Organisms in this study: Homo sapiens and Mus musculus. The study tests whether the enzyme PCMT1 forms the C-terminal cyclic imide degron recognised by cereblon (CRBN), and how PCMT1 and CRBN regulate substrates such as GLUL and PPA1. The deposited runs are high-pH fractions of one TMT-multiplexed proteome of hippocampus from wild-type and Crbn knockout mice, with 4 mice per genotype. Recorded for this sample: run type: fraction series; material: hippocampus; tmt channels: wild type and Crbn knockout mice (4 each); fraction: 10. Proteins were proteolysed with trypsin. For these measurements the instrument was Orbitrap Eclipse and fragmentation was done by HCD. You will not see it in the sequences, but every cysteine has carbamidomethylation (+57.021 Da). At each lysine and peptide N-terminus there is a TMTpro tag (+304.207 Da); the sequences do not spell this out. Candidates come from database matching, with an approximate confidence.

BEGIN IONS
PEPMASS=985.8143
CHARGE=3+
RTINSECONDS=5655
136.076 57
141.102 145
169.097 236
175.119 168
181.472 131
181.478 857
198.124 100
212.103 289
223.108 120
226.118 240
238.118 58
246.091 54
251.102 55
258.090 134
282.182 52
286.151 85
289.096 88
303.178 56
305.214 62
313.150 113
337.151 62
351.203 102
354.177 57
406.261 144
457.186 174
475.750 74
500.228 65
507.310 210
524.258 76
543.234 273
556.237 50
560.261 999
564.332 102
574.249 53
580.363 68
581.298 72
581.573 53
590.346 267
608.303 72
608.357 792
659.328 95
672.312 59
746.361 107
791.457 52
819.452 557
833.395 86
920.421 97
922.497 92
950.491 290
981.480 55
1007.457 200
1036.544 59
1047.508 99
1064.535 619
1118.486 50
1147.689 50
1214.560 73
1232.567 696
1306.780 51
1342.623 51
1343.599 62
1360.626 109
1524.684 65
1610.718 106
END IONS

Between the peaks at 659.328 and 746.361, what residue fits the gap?
A residue mass of 87.032, that of serine (S), matches the observed gap of 87.033.

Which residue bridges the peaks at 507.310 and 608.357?
Peak-to-peak difference 101.047; matches threonine (T), residue mass 101.048.

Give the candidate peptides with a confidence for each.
{"TTTPNMNPAISYQPQSSSSVPCQR": "99%"}

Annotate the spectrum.
136.076 is immonium Y | 141.102 is int. PA-CO | 169.097 is int. PA | 175.119 is y(1) | 198.124 is int. QP-CO | 212.103 is int. PN | 223.108 is int. SY-CO | 226.118 is int. QP | 246.091 is int. NM | 251.102 is int. SY | 258.090 is int. PC | 282.182 is int. PAI | 286.151 is y(2)-NH3 | 289.096 is int. CQ | 303.178 is y(2) | 305.214 is tag ion | 313.150 is int. TPN | 354.177 is int. QPQ | 406.261 is b(1) | 457.186 is int. PNMN | 507.310 is b(2) | 543.234 is y(4)-NH3 | 560.261 is y(4) | 574.249 is int. PQSSSS | 580.363 is a(3) | 590.346 is b(3)-H2O | 608.357 is b(3) | 659.328 is y(5) | 746.361 is y(6) | 791.457 is a(5) | 819.452 is b(5) | 833.395 is y(7) | 920.421 is y(8) | 922.497 is a(6) | 950.491 is b(6) | 1007.457 is y(9) | 1036.544 is a(7) | 1047.508 is b(7)-NH3 | 1064.535 is b(7) | 1118.486 is y(10)-NH3 | 1214.560 is y(11)-H2O | 1232.567 is y(11) | 1342.623 is y(12)-H2O | 1343.599 is y(12)-NH3 | 1360.626 is y(12) | 1610.718 is y(14)

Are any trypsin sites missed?
Missed sites: 0.

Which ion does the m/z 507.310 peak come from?
Peak at m/z 507.310, assigned b(2): the first 2 residues (TT), charge 1+.

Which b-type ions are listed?
b1, b2, b3, b5, b6 and b7.

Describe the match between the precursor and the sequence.
Theoretical m/z 985.8135; mass error +0.8 ppm.